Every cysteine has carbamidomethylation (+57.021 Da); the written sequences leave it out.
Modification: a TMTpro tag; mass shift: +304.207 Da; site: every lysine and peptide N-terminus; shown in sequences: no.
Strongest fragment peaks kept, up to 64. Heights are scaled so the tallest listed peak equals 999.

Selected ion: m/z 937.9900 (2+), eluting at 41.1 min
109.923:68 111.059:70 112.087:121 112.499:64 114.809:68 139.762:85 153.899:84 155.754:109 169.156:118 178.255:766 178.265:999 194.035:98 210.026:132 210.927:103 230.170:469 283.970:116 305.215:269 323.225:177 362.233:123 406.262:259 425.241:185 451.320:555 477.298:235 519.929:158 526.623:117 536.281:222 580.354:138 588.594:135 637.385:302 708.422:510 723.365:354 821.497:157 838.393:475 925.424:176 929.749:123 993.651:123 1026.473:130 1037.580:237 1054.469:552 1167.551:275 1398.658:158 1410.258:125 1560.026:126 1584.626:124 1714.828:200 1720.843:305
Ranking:
  TAMDN[+0.9840]SEIAGEK	firm
Modified residues: deamidation on N5 | Molecular formula: C66[13C]14H133N15[15N]4O29S | Mass error: +3.5 ppm | Bond coverage: 9 of 11 | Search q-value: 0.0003 | Neutral mass: 1873.965 Da
Fragment assignments:
| m/z | ion |
|---|---|
| 305.22 | cleaved tag |
| 406.26 | b1 |
| 451.32 | y1 |
| 477.30 | b2 |
| 637.39 | y3 |
| 708.42 | y4 |
| 723.37 | b4 |
| 821.50 | y5 |
| 838.39 | b5 |
| 925.42 | b6 |
| 1026.47 | a7 |
| 1037.58 | y7 |
| 1054.47 | b7 |
| 1167.55 | b8 |

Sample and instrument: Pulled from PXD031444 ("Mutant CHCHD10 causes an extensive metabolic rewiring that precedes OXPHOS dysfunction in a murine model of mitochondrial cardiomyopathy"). The sample was sourced from Mus musculus. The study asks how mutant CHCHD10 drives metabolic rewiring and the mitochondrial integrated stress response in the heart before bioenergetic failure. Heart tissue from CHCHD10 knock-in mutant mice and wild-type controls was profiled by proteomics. Recorded for this sample: material: heart. The proteins had been digested by trypsin. Acquisition: HCD on Orbitrap Fusion Lumos.